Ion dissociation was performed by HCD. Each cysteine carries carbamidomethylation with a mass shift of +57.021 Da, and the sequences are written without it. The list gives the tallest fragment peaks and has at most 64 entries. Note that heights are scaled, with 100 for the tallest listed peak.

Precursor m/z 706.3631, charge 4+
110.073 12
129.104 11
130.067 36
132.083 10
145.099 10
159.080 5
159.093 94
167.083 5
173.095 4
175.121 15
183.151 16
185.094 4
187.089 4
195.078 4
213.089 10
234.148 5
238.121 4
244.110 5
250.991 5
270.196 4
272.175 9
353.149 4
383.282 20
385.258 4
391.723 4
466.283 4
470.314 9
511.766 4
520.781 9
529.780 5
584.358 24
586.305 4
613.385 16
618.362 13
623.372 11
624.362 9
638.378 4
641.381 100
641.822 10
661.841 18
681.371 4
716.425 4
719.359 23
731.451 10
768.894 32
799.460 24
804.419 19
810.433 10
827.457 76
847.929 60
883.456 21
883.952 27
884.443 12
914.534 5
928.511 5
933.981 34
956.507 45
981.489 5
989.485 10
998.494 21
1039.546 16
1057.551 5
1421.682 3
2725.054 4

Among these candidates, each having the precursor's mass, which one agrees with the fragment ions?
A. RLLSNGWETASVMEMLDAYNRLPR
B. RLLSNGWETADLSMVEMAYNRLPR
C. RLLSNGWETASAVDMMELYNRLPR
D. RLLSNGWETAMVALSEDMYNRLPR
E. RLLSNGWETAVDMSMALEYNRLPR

C; RLLSNGWETASAVDMMELYNRLPR. b and y ions with a match: 16 for A, 15 for B, 20 for C, 15 for D and 15 for E.

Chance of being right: 0.99
Peaks accounted for: 145.10 internal-TA-CO | 159.08 internal-AS | 159.09 imm. W | 173.10 internal-TA | 175.12 y1 | 244.11 internal-GW | 270.20 b2 | 272.18 y2 | 383.28 b3 | 385.26 y3 | 466.28 y7^2 | 470.31 b4 | 584.36 b5 | 613.39 a6 | 623.37 b6-H2O | 624.36 b6-NH3 | 638.38 y5-NH3 | 641.38 b6 | 661.84 y10^2 | 719.36 y11^2 | 768.89 y12^2 | 804.42 y13^2 | 810.43 b7-NH3 | 827.46 b7 | 847.93 y14^2 | 883.46 y15^2 | 883.95 y15^2 13C | 914.53 y7-NH3 | 928.51 a8 | 933.98 y16^2 | 956.51 b8 | 989.49 y17-H2O^2 | 998.49 y17^2 | 1039.55 b9-H2O | 1057.55 b9